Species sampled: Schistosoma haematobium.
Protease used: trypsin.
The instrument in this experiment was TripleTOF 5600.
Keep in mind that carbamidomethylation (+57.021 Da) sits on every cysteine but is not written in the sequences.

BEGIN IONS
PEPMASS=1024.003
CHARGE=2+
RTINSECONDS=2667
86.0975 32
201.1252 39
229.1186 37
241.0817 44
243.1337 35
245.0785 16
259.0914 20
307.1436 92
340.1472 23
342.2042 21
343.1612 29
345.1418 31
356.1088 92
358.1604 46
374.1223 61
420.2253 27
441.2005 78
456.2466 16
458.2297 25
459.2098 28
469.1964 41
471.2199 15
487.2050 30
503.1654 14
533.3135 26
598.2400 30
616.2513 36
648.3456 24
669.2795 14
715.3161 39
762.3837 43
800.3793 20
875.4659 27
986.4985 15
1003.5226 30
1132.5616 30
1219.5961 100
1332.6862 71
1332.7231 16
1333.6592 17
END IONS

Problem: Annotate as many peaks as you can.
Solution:
| m/z | ion |
|---|---|
| 86.0975 | L/I immonium |
| 201.1252 | int LS |
| 229.1186 | int DI |
| 241.0817 | b2-H2O |
| 243.1337 | int IE |
| 245.0785 | int ED |
| 259.0914 | b2 |
| 307.1436 | y2 |
| 340.1472 | int EDI-H2O |
| 342.2042 | int IEV |
| 343.1612 | int IND |
| 345.1418 | int SEQ |
| 356.1088 | b3-H2O |
| 358.1604 | int EDI |
| 374.1223 | b3 |
| 420.2253 | y3 |
| 456.2466 | int INDL |
| 458.2297 | int LSEQ |
| 459.2098 | a4 |
| 469.1964 | b4-H2O |
| 471.2199 | int QIND |
| 487.2050 | b4 |
| 533.3135 | y4 |
| 598.2400 | b5-H2O |
| 616.2513 | b5 |
| 648.3456 | y5 |
| 715.3161 | b6 |
| 762.3837 | y6 |
| 875.4659 | y7 |
| 986.4985 | y8-NH3 |
| 1003.5226 | y8 |
| 1132.5616 | y9 |
| 1219.5961 | y10 |
| 1332.6862 | y11 |

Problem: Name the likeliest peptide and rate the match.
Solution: {"EEDIEVLSEQINDLICK": "99%"}

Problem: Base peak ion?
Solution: The ion y10 accounts for m/z 1219.5961: the last 10 residues (SEQINDLICK), charge 1+.